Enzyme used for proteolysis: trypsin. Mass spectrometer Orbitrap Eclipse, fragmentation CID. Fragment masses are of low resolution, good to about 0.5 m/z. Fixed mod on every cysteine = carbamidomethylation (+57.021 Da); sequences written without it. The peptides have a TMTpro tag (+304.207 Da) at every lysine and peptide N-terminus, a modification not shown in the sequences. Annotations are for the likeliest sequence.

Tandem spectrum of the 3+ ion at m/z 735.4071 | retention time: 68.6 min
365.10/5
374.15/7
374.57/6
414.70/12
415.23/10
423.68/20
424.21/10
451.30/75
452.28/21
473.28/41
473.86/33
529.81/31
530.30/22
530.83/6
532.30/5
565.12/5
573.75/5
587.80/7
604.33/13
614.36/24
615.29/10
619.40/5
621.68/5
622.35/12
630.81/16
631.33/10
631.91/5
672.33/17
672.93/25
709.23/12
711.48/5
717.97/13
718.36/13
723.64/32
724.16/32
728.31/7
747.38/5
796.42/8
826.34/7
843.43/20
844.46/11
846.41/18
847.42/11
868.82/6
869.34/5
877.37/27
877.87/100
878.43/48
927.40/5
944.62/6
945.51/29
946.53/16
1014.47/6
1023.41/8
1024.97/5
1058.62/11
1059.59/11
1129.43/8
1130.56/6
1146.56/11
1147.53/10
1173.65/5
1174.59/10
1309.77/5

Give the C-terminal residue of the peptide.
Lysine, i.e. K.

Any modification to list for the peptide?
No modifications to list.

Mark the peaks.
  877.87 b14++
  451.30 y1
  473.28 b7++
  529.81 b8++
  945.51 b7
  614.36 y2
  452.28 y1 isotope
  843.43 y4
  846.41 b6
  672.33 b11-H2O++
  946.53 b7 isotope
  1146.56 y7
  847.42 b6 isotope
  844.46 y4 isotope
  1058.62 b8
  415.23 b2-H2O
  615.29 y2 isotope
  631.33 b10++
  1147.53 y7 isotope
  826.34 y4-NH3
  728.31 y3
  944.62 y5
  1014.47 y6-NH3
  747.38 b5
  711.48 y3-NH3
  1173.65 b9
  532.30 b3
  573.75 y7++

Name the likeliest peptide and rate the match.
1. AGVNTVVIDSTDNYK: 99%

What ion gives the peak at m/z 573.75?
At m/z 573.75: y7++, corresponding to the last 7 residues (DSTDNYK), charge 2+.